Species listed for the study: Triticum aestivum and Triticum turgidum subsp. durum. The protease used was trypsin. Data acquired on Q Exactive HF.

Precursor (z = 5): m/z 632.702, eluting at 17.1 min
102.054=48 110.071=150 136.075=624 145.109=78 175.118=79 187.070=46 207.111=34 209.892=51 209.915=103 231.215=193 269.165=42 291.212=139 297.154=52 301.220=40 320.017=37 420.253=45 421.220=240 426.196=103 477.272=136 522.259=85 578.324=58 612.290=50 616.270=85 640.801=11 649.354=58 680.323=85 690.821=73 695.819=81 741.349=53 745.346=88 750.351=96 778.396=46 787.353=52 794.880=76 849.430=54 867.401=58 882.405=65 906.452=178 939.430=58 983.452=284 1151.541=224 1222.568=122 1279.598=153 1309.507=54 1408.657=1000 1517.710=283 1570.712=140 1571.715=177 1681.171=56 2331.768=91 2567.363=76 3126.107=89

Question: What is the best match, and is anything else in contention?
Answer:
1. [iTRAQ4plex]-DATGQQHTPAAGEYAGTGTGTHGAEATGEK[iTRAQ4plex], 0.99

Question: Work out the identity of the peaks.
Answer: 1408.657 -> b13+, 136.075 -> immonium Y, 983.452 -> b8+, 1517.710 -> y15+, 1151.541 -> b10+, 906.452 -> y8+, 1571.715 -> b14+, 1279.598 -> b12+, 110.071 -> immonium H, 291.212 -> y1+, 477.272 -> y3+, 1222.568 -> b11+, 426.196 -> int. PAAGE, 750.351 -> y15-H2O++, 745.346 -> b6+, 680.323 -> y13++, 522.259 -> y9++, 695.819 -> b13-H2O++, 145.109 -> intact tag, 794.880 -> y16++, 882.405 -> b7+, 649.354 -> y5+, 867.401 -> y17-H2O++, 578.324 -> y4+, 849.430 -> y7+, 297.154 -> int. PAAG, 102.054 -> immonium E, 187.070 -> int. GE, 778.396 -> y6+, 420.253 -> y2+

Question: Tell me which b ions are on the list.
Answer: b6, b7, b8, b10, b11, b12, b13 and b14.

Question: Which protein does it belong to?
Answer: Dehydrin (TRITD_5Av1G197500, A0A9R0TWG9, Triticum turgidum), residues 98 to 127 (other genes whose proteins hold it: 2).

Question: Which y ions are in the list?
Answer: y1, y2, y3, y4, y5, y6, y7, y8, y9, y13, y15 and y16.

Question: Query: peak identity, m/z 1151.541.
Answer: The m/z 1151.541 peak is b10+, meaning the first 10 residues (DATGQQHTPA), charge 1+.